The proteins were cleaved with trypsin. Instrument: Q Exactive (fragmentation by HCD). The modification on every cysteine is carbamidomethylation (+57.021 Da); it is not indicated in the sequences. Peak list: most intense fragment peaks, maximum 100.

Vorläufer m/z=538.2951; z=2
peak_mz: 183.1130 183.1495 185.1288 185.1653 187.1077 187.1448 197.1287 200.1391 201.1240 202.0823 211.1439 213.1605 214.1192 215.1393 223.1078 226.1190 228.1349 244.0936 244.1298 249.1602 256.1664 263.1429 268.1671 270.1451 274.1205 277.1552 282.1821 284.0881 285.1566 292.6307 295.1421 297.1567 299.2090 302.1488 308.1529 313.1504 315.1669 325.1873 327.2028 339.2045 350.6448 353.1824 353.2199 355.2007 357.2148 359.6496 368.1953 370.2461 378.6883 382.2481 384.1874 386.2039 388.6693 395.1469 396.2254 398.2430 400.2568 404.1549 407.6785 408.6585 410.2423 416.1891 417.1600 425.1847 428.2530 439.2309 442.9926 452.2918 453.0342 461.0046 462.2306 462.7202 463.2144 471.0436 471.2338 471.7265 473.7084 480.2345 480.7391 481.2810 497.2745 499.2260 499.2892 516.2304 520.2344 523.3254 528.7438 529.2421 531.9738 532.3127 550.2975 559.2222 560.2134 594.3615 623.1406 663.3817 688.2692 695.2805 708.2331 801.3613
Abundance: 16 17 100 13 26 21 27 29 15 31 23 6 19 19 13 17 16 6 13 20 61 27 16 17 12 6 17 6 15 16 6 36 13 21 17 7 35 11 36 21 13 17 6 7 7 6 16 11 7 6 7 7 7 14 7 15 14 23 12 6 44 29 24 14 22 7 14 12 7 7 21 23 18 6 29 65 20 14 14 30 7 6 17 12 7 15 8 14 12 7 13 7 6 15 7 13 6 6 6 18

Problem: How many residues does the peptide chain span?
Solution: 11 residues in total.

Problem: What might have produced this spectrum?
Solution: ALAAATLSNLM
Match probability: 99%

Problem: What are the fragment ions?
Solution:
- b2, 185.1288
- b3, 256.1664
- y2, 263.1429
- a4, 299.2090
- b4, 327.2028
- a5, 370.2461
- b5, 398.2430
- b6-H2O, 481.2810
- b6, 499.2892
- b7-H2O, 594.3615

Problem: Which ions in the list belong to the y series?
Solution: y2.

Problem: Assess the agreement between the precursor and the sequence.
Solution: Calculated m/z: 538.2944; error: +1.2 ppm.

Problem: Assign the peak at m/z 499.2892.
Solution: The ion b6 gives the peak at m/z 499.2892; it corresponds to the first 6 residues (ALAAAT), charge 1+.